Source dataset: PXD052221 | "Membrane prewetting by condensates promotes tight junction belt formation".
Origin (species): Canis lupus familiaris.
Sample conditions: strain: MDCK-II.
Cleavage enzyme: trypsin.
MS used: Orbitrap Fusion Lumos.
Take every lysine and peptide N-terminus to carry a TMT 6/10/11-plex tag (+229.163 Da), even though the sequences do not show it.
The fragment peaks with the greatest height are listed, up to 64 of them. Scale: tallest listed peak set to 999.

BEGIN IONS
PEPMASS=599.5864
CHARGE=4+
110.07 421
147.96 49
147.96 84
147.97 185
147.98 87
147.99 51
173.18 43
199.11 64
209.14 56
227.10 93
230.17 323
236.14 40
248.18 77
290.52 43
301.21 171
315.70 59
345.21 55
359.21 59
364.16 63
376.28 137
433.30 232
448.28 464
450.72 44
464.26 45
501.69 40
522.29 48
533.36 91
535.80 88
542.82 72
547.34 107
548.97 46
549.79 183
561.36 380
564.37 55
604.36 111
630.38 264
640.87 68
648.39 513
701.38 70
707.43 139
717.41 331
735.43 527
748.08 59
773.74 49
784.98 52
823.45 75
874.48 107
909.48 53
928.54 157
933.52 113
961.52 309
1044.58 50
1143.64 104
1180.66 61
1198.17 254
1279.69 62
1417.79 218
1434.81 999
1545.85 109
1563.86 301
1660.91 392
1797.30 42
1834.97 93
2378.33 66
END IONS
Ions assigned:
* 376.28 = y1 +K
* 433.30 = y2 +G
* 547.34 = y3 +N
* 604.36 = y4 +G
* 928.54 = y7 +PIN
* 542.82 = y8++ +R
* 1434.81 = y11 +HVN
* 1563.86 = y12 +E
* 1660.91 = y13 +P
* 874.48 = y14++ +S
* 1834.97 = y15 +S
* 301.21 = b1 +A
* 448.28 = b2 +F
* 561.36 = b3 +L
* 648.39 = b4 +S
* 735.43 = b5 +S
* 961.52 = b7 +PE
* 549.79 = b8++ +H
* 701.38 = y5-NH3
* 640.87 = y10-NH3++
* 1417.79 = y11-NH3
* 1545.85 = y12-H2O
* 909.48 = y15-NH3++
* 630.38 = b4-H2O
* 717.41 = b5-H2O
* 533.36 = a3
* 707.43 = a5
* 933.52 = a7
* 1198.17 = precursor++
* 199.11 = PE-CO internal
* 227.10 = PE internal
* 364.16 = PEH internal
* 110.07 = immonium H
* 230.17 = tag ion
Proposed sequence: AFLSSPEHVNRPINGNGK
Estimated confidence: 99%
Other possibilities: none found
Calculated monoisotopic mass: 2394.3174 Da; Precursor mass error: -0.4 ppm; Intensity explained: 81%; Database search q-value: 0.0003; Precursor neutral mass: 2394.316 Da